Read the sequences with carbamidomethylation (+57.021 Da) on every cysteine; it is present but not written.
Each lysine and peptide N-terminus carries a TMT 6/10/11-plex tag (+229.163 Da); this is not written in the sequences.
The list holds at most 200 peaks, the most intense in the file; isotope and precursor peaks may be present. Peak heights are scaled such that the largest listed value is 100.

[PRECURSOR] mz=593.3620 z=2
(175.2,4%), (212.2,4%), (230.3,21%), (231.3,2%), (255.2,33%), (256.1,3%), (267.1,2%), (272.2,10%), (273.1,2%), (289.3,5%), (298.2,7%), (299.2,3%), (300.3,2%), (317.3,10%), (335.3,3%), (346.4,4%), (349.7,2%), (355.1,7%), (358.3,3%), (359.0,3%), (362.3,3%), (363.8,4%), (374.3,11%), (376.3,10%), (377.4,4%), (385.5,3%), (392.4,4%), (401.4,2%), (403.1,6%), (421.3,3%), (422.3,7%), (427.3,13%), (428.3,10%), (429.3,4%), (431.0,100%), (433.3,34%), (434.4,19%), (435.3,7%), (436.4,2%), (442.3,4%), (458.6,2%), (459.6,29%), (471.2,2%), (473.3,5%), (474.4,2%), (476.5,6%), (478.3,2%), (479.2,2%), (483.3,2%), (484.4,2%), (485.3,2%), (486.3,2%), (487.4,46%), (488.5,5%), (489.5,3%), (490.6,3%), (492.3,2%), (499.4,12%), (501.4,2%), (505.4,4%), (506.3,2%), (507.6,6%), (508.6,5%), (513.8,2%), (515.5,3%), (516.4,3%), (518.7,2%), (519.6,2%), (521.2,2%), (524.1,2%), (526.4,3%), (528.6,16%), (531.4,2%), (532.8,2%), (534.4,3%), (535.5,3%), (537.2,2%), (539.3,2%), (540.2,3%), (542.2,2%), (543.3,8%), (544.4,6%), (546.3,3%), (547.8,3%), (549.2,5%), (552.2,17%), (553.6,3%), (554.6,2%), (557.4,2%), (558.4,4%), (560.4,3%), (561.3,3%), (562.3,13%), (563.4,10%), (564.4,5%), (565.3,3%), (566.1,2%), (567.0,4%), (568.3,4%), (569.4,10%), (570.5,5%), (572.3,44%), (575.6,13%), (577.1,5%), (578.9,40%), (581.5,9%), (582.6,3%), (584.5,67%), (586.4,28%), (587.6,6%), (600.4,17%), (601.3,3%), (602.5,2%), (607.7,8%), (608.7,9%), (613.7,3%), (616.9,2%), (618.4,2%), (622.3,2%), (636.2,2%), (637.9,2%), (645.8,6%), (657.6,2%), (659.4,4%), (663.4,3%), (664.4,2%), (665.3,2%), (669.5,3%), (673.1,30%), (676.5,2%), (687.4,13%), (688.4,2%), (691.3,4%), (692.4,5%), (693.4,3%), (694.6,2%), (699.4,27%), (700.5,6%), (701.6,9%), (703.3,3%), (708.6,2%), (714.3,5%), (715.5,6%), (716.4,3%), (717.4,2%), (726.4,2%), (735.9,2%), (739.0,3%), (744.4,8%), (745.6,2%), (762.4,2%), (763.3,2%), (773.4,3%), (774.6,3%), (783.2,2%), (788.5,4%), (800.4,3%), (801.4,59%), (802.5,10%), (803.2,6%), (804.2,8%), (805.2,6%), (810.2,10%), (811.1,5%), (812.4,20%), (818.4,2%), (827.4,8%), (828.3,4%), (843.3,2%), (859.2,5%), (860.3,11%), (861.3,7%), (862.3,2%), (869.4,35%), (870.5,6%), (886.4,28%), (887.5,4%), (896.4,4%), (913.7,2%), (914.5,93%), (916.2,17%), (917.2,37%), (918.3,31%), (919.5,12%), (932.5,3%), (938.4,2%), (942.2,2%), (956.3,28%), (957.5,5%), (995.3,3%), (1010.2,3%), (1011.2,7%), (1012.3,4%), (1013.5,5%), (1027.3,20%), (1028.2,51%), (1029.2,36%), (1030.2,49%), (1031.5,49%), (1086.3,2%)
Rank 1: SGLLSGGLPR [high, 99%]
Mods: only the fixed ones
Chemical formula: C49[13C]4H93N14[15N]O15
Precursor mass error: +1.2 ppm
Bond coverage: 9 of 9
Protein match: Beta-1,4-galactosyltransferase 7 (B4GALT7, Q9UBV7)
Residues: 18-27
Organism: Homo sapiens
Annotated peaks: 175.2 = y1+, 272.2 = y2+, 317.3 = b1+, 374.3 = b2+, 442.3 = y4+, 487.4 = b3+, 488.5 = b3+ isotope, 499.4 = y5+, 572.3 = a4+, 584.5 = p-H2O++, 586.4 = y6+, 600.4 = b4+, 601.3 = b4+ isotope, 687.4 = b5+, 688.4 = b5+ isotope, 699.4 = y7+, 700.5 = y7+ isotope, 726.4 = b6-H2O+, 744.4 = b6+, 745.6 = b6+ isotope, 801.4 = b7+, 802.5 = b7+ isotope, 812.4 = y8+, 869.4 = y9+, 870.5 = y9+ isotope, 914.5 = b8+

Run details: Species: Homo sapiens. Sample conditions: run type: fraction series; material: hiPSC-derived pancreatic endocrine cells and adult pancreatic islets (mixed in TMT pool); extract: basic pH reversed-phase peptide fraction. Cleavage enzyme: trypsin. MS2 spectra: CID, acquired on Orbitrap Fusion. MS2 resolution: low (0.5 m/z tolerance).